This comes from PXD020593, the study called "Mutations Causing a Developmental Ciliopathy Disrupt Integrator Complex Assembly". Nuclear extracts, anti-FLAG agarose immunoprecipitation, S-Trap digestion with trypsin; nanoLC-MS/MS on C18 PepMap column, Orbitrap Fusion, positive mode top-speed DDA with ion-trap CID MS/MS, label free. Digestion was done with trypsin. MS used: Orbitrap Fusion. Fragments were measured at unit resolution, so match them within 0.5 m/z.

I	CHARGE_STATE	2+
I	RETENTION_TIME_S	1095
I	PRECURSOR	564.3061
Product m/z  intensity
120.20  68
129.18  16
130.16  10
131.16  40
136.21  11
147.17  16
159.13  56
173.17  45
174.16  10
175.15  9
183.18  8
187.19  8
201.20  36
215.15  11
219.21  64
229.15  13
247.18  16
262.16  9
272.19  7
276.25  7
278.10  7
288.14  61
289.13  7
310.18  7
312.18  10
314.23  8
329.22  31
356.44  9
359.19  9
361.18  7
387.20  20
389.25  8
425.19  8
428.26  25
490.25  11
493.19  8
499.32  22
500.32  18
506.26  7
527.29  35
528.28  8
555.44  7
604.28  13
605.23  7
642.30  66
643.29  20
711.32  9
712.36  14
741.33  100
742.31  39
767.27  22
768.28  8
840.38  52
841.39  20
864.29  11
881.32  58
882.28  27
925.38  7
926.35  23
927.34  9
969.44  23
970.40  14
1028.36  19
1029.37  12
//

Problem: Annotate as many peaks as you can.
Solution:
175.15: y1
272.19: y2
329.22: y3
428.26: y4
527.29: y5
642.30: y6
741.33: y7
840.38: y8
969.44: y9
159.13: b2
288.14: b3
387.20: b4
312.18: y3-17
131.16: a2
359.19: a4
555.44: parent-18(2+)
528.28: y5 iso1
643.29: y6 iso1
742.31: y7 iso1
841.39: y8 iso1
970.40: y9 iso1

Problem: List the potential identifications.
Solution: SAEVVDVVGPR, very high, 99%

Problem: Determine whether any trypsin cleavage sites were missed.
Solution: It has none.